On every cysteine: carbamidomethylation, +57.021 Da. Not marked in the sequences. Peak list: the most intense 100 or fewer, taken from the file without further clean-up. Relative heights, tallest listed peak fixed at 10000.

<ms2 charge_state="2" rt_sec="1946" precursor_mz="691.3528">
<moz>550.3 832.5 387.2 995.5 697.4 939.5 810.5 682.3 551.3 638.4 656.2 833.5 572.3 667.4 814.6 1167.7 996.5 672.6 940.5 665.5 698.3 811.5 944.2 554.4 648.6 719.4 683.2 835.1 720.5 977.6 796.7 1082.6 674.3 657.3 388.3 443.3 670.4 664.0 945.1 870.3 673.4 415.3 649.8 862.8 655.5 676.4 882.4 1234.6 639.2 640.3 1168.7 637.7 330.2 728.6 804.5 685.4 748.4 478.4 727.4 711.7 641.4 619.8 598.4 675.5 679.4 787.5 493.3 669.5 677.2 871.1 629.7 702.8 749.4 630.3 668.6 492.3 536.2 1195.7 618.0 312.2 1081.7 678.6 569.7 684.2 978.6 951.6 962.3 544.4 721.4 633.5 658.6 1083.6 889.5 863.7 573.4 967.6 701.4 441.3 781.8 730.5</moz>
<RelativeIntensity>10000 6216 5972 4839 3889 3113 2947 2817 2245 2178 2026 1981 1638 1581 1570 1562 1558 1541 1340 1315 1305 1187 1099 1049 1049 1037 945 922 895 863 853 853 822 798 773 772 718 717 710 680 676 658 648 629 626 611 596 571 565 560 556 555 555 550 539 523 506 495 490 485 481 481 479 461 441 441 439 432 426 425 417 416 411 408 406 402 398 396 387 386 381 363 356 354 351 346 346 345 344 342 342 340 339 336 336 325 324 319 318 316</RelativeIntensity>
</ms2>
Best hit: LTDIELFYPDR 0.99
Elemental formula: C64H96N14O20
Calculated monoisotopic mass: 1380.6925 Da
Mass error: -1.1 ppm
Explained intensity: 60%
Cleavages seen: 7 of 10
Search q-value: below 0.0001
Source protein: Signal recognition particle protein (ffh, A0AAC9W485)
Position in protein: 280-290
Taxon: Eubacterium limosum
Residues the ladder does not order: L1-T2, P9-R11
What each peak is: b3-H2O at 312.2, b3 at 330.2, y3 at 387.2, y3 isotope at 388.3, a4 at 415.3, b4 at 443.3, y4 at 550.3, y4 isotope at 551.3, b5-H2O at 554.4, b5 at 572.3, b5 isotope at 573.4, b6-H2O at 667.4, b6-H2O isotope at 668.6, y5-H2O at 679.4, prec-H2O++ at 682.3, b6 at 685.4, y5 at 697.4, y5 isotope at 698.3, a7 at 804.5, y6 at 810.5, y6 isotope at 811.5, b7 at 832.5, b7 isotope at 833.5, y7 at 939.5, y7 isotope at 940.5, a8 at 967.6, b8-H2O at 977.6, b8-H2O isotope at 978.6, b8 at 995.5, b8 isotope at 996.5, y9 at 1167.7, y9 isotope at 1168.7

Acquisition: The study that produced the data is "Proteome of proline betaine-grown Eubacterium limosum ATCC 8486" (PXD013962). The sample material stems from Eubacterium limosum. Protease for the digest: trypsin. The mass spectrometer used for acquisition was Orbitrap Fusion. Expect fragment mass errors of up to 0.5 m/z.